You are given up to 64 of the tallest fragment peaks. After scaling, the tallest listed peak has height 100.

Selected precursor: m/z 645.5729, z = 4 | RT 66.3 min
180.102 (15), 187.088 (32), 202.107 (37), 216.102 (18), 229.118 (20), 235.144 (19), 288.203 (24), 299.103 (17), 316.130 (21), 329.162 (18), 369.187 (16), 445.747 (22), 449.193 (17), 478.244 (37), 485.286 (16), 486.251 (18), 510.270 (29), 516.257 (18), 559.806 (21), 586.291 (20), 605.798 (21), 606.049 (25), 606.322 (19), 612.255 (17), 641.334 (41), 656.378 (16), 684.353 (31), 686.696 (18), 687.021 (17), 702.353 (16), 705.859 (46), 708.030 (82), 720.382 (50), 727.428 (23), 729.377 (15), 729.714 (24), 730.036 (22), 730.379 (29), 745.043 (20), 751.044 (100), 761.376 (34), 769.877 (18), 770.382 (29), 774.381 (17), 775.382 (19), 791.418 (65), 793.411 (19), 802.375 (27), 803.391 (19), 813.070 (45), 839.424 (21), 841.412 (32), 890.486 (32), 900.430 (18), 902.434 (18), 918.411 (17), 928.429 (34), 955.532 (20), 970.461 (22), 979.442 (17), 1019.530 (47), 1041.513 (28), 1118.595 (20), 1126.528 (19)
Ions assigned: y20 3+ 751.044, y19 3+ 708.030, y7 791.418, y6 720.382, y9 1019.530, y12 2+ 705.859, y21 3+ 813.070, y11 2+ 641.334, y4 478.244, b9 928.429, y13-NH3 2+ 761.376, y8 890.486, y18 3+ 684.353, y9 2+ 510.270, y13 2+ 13C 770.382, b10 1041.513, y8 2+ 445.747, WE internal 316.130, y10 2+ 559.806, y9-CH4SO 955.532, y10 1118.595, VE internal 229.118, b3 329.162, a9 900.430, y13 2+ 769.877
Proposed sequence: AAWEAGRDALQEYVEVANKGM(ox)VR
Match probability: 99%
Chemical formula: C111H175N33O36S; Monoisotopic mass: 2578.2598 Da; Share of listed intensity explained: 53%; Backbone bonds with an ion: 14 of 22; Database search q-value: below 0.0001; From protein: Uncharacterized protein (Esi_0037_0130, D8LLR8); Species: Ectocarpus siliculosus; Precursor neutral mass: 2578.262 Da

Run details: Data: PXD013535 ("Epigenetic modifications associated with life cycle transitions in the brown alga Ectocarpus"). Origin (species): Ectocarpus siliculosus. The sample: strain: Ec32; material: histones from isolated nuclei; extract: acid-extracted histones, SDS-PAGE gel band, protease digest. Proteins were subjected to digestion with trypsin. MS instrument: Q Exactive HF-X | fragmentation: HCD.